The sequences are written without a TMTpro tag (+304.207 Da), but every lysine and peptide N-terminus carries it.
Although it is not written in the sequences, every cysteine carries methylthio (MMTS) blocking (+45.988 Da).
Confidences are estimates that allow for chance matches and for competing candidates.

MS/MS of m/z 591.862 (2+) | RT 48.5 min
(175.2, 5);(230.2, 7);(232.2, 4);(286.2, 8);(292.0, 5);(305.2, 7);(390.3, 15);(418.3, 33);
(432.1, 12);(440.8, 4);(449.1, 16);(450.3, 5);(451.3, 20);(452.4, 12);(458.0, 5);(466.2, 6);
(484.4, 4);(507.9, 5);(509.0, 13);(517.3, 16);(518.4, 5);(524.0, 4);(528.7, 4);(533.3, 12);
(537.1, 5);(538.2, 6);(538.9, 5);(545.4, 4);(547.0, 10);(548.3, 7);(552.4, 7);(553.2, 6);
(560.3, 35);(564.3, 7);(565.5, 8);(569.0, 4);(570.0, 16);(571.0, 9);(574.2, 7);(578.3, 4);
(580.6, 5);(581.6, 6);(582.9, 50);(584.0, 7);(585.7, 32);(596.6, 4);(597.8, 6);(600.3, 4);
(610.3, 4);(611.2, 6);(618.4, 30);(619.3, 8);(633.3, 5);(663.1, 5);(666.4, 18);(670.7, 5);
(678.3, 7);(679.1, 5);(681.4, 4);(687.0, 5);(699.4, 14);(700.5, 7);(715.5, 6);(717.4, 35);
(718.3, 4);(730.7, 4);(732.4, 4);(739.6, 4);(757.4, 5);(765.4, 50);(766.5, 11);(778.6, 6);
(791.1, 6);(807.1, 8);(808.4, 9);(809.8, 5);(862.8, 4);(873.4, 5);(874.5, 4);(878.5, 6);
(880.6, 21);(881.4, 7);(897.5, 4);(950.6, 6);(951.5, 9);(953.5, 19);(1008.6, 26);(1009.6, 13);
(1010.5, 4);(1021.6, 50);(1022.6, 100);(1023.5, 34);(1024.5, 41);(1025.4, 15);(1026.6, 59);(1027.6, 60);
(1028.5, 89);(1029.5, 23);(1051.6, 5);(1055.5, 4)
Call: LVTVYQR
Confidence: 99%
Mods: only the fixed ones; Formula: C48[13C]7H92N12[15N]2O14; Monoisotopic mass: 1181.7093 Da; Share of listed intensity explained: 28%; Backbone bonds with an ion: 6 of 6; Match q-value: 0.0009; Protein match: Chromodomain-helicase-DNA-binding protein 6 (CHD6, Q8TD26); Organism: Homo sapiens; Order not fixed by the main ion series: none
Marked peaks:
- y1, 175.2
- y2-NH3, 286.2
- a1, 390.3
- b1, 418.3
- y3, 466.2
- b2, 517.3
- b2 13C, 518.4
- y4-NH3, 548.3
- precursor-H2O^2+, 582.9
- b3, 618.4
- b3 13C, 619.3
- y5, 666.4
- b4-H2O, 699.4
- b4-H2O 13C, 700.5
- b4, 717.4
- b4 13C, 718.3
- y6, 765.4
- y6 13C, 766.5
- b5, 880.6
- b5 13C, 881.4
- b6, 1008.6
- b6 13C, 1009.6

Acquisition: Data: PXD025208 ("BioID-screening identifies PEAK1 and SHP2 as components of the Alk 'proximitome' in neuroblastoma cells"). Taxonomy: Homo sapiens. The protein sample was treated with trypsin for digestion. Setup: Orbitrap Fusion Lumos, CID. MS2 resolution: low (0.5 m/z tolerance).